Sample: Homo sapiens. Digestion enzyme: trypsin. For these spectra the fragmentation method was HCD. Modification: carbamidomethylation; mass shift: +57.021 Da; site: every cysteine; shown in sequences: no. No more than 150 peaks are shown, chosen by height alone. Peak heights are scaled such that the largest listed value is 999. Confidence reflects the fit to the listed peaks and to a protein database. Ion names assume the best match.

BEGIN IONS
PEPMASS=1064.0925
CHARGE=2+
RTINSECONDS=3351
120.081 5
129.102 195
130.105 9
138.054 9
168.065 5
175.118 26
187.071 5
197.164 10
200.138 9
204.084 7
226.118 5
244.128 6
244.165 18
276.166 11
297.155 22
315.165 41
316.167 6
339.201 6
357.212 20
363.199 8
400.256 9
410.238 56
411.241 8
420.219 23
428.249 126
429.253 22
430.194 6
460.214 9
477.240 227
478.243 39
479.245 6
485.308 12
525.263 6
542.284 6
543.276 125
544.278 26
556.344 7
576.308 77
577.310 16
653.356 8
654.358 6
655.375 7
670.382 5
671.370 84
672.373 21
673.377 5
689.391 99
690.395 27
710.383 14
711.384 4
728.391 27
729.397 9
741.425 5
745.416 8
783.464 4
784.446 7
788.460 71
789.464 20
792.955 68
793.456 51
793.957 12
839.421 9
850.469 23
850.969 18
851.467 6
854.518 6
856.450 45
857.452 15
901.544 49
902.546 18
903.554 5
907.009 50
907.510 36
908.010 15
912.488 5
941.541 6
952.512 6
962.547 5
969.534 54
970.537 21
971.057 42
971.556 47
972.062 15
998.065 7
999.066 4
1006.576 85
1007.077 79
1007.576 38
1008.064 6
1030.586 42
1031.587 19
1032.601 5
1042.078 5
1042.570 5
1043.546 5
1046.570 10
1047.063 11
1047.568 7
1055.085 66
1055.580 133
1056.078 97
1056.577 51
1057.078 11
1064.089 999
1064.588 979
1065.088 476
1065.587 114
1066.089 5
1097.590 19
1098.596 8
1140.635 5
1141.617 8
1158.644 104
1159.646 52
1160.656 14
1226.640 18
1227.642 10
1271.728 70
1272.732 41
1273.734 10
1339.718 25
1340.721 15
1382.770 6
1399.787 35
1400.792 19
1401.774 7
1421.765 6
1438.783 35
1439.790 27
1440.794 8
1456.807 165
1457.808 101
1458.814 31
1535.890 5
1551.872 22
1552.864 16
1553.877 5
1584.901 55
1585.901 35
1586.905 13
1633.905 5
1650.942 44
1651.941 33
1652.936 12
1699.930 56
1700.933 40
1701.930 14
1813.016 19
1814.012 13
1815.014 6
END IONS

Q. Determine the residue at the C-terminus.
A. Arginine [R].

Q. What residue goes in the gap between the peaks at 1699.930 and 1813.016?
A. Here the gap is 113.086, a match for leucine or isoleucine (L/I) with its residue mass of 113.084.

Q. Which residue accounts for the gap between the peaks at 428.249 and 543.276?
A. With a residue mass of 115.027, aspartate (D) matches the gap of 115.027.

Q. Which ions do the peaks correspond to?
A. 175.118 = y(1) +R | 276.166 = y(2) +T | 363.199 = y(3) +S | 420.219 = y(4) +G | 477.240 = y(5) +G | 576.308 = y(6) +V | 689.391 = y(7) +L | 788.460 = y(8) +V | 901.544 = y(9) +I | 1030.586 = y(10) +E | 1158.644 = y(11) +Q | 1271.728 = y(12) +I | 1399.787 = y(13) +Q | 1456.807 = y(14) +G | 1584.901 = y(15) +K | 792.955 = y(15)^2 | 1699.930 = y(16) +D | 850.469 = y(16)^2 | 1813.016 = y(17) +L | 907.009 = y(17)^2 | 971.057 = y(18)^2 +K | 1006.576 = y(19)^2 +A | 187.071 = b(2) +DA | 315.165 = b(3) +K | 428.249 = b(4) +L | 543.276 = b(5) +D | 671.370 = b(6) +K | 728.391 = b(7) +G | 856.450 = b(8) +Q | 969.534 = b(9) +I | 1097.590 = b(10) +Q | 1226.640 = b(11) +E | 1339.718 = b(12) +I | 1438.783 = b(13) +V | 1551.872 = b(14) +L | 1650.942 = b(15) +V | 460.214 = y(5)-NH3 | 1140.635 = y(11)-H2O | 1141.617 = y(11)-NH3 | 1382.770 = y(13)-NH3 | 784.446 = y(15)-NH3^2 | 962.547 = y(18)-NH3^2 | 998.065 = y(19)-NH3^2 | 297.155 = b(3)-H2O | 410.238 = b(4)-H2O | 525.263 = b(5)-H2O | 653.356 = b(6)-H2O | 710.383 = b(7)-H2O | 839.421 = b(8)-NH3 | 952.512 = b(9)-NH3 | 1421.765 = b(13)-NH3 | 1633.905 = b(15)-NH3 | 400.256 = a(4) | 941.541 = a(9) | 1055.085 = parent-H2O^2 | 1055.580 = parent-NH3^2 | 1064.089 = parent^2 | 200.138 = internal AK | 244.128 = internal DK | 357.212 = internal KLD | 485.308 = internal KLDK | 316.167 = b(3) isotope | 411.241 = b(4)-H2O isotope | 429.253 = b(4) isotope | 478.243 = y(5) isotope | 479.245 = y(5) 2nd isotope | 544.278 = b(5) isotope | 577.310 = y(6) isotope | 654.358 = b(6)-H2O isotope | 672.373 = b(6) isotope | 673.377 = b(6) 2nd isotope | 690.395 = y(7) isotope | 711.384 = b(7)-H2O isotope | 729.397 = b(7) isotope | 789.464 = y(8) isotope | 793.456 = y(15)^2 isotope | 793.957 = y(15)^2 2nd isotope | 850.969 = y(16)^2 isotope | 851.467 = y(16)^2 2nd isotope | 857.452 = b(8) isotope | 902.546 = y(9) isotope | 903.554 = y(9) 2nd isotope | 907.510 = y(17)^2 isotope | 908.010 = y(17)^2 2nd isotope | 970.537 = b(9) isotope | 971.556 = y(18)^2 isotope | 972.062 = y(18)^2 2nd isotope | 1007.077 = y(19)^2 isotope | 1007.576 = y(19)^2 2nd isotope | 1031.587 = y(10) isotope | 1056.078 = parent-NH3^2 isotope | 1056.577 = parent-NH3^2 2nd isotope | 1057.078 = parent-NH3^2 3rd isotope | 1064.588 = parent^2 isotope | 1065.088 = parent^2 2nd isotope | 1065.587 = parent^2 3rd isotope | 1098.596 = b(10) isotope | 1159.646 = y(11) isotope | 1160.656 = y(11) 2nd isotope | 1227.642 = b(11) isotope | 1272.732 = y(12) isotope | 1273.734 = y(12) 2nd isotope | 1340.721 = b(12) isotope | 1400.792 = y(13) isotope | 1439.790 = b(13) isotope | 1440.794 = b(13) 2nd isotope | 1457.808 = y(14) isotope | 1458.814 = y(14) 2nd isotope | 1552.864 = b(14) isotope | 1553.877 = b(14) 2nd isotope | 1585.901 = y(15) isotope | 1586.905 = y(15) 2nd isotope | 1651.941 = b(15) isotope | 1652.936 = b(15) 2nd isotope | 1700.933 = y(16) isotope | 1701.930 = y(16) 2nd isotope | 1814.012 = y(17) isotope | 1815.014 = y(17) 2nd isotope

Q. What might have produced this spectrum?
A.
1) DAKLDKGQIQEIVLVGGSTR (confidence 99%)

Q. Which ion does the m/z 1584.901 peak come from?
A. The peak at m/z 1584.901 is assigned to y(15), which represents the last 15 residues (KGQIQEIVLVGGSTR), charge 1+.